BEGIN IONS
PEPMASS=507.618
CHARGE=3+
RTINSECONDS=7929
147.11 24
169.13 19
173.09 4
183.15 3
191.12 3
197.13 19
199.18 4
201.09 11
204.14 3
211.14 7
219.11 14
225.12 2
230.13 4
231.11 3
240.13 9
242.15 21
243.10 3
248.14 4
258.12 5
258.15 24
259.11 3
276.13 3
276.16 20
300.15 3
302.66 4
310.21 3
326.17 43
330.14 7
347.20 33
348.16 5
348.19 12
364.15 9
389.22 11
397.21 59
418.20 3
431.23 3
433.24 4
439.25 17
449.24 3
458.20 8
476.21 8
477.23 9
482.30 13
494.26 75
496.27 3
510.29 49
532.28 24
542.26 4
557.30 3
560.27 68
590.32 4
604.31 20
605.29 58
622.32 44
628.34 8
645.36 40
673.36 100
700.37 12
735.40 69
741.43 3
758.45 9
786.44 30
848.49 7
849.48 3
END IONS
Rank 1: IPVEAYILQFAEK (99%)
Calculated mass: 1519.8286 Da
Intensity explained: 87%
Bonds covered: 11 of 12
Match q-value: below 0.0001
Protein match: HD-GYP domain-containing protein (Bd1762, Q6MM79)
Species: Bdellovibrio bacteriovorus
Observed mass: 1519.832 Da
Interpreted peaks: 147.11: y1 | 276.16: y2 | 347.20: y3 | 494.26: y4 | 622.32: y5 | 735.40: y6 | 848.49: y7 | 211.14: b2 | 310.21: b3 | 439.25: b4 | 510.29: b5 | 673.36: b6 | 786.44: b7 | 258.15: y2-H2O | 477.23: y4-NH3 | 604.31: y5-H2O | 605.29: y5-NH3 | 302.66: y5-H2O++ | 183.15: a2 | 482.30: a5 | 645.36: a6 | 169.13: int PV-CO | 173.09: int EA-CO | 191.12: int FA-CO | 197.13: int PV | 201.09: int EA | 219.11: int FA | 242.15: int LQ | 300.15: int VEA | 326.17: int PVE | 348.19: int AYI | 364.15: int EAY | 389.22: int LQF | 397.21: int PVEA | 476.21: int QFAE | 560.27: int PVEAY

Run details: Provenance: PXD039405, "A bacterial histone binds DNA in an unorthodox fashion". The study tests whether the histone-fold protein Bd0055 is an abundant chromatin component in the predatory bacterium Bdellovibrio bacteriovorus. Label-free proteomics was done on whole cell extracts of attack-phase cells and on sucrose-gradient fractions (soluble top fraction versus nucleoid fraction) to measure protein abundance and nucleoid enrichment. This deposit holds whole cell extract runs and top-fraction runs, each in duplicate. Recorded for this sample: organism: Bdellovibrio bacteriovorus; material: cells; extract: whole cell extract; method: Q Exactive, HCD, 120 min gradient. Proteolytic enzyme: trypsin. Which fragmentation method? HCD.